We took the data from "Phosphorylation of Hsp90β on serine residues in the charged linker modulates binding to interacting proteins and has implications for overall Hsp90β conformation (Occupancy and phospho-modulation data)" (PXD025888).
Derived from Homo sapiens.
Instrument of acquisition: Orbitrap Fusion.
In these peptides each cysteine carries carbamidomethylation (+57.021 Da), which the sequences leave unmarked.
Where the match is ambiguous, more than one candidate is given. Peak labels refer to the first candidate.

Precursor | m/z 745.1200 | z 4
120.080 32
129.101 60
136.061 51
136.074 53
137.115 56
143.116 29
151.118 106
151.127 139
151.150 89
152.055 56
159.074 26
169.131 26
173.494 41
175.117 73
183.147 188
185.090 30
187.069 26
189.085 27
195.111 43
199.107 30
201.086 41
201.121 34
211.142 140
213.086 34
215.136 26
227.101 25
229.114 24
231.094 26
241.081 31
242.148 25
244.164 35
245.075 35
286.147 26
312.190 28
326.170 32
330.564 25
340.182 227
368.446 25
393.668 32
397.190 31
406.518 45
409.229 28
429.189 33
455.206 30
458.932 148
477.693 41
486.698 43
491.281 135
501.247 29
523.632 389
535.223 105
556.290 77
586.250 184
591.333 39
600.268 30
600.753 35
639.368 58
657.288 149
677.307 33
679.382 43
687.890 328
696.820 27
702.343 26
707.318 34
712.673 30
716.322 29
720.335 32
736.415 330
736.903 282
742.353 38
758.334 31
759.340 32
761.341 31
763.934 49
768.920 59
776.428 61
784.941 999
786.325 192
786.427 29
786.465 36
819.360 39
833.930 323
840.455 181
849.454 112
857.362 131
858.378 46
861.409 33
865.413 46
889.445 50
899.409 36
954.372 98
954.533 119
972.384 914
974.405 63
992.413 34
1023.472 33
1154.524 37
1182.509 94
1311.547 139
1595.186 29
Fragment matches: 159.074 internal EG-CO | 175.117 y1 | 183.147 internal PL-CO | 185.090 internal DP-CO | 187.069 internal EG | 195.111 internal PP | 199.107 internal EP-CO | 201.086 internal AE | 211.142 internal PL | 213.086 internal DP | 227.101 internal EP | 242.148 internal QL | 286.147 b2 | 326.170 internal DPL | 340.182 internal PLE | 393.668 b8^2+ | 429.189 b9^2+ | 455.206 internal DPLE | 477.693 b10-H2O^2+ | 486.698 b10^2+ | 535.223 b11^2+ | 556.290 y14^3+ | 586.250 b6 | 639.368 y11-H3PO4^2+ | 657.288 b7 | 687.890 y12-H3PO4^2+ | 736.415 y13-H3PO4^2+ | 758.334 a8 | 784.941 y14-H3PO4^2+ | 786.325 b8 | 833.930 y14^2+ | 849.454 y15-H3PO4^2+ | 857.362 b9 | 858.378 b9 13C | 889.445 y15-H2O^2+ | 954.372 b10-H2O | 954.533 y17-H3PO4^2+ | 972.384 b10 | 1154.524 a12 | 1182.509 b12 | 1311.547 b13
Likeliest peptide: REGAGDAEADPLEPPPPQQQLGLS(ph)LRR (confident)
Mods: phosphorylation on S24 | Chemical formula: C123H202N39O45P | Error: +1.8 ppm | Bond coverage: 10 of 26 | Protein match: Death-inducer obliterator 1 (DIDO1, Q9BTC0) | Position in protein: 37-63 | Residues whose order the peaks leave open: R1-E2, G3-D6, P14-R26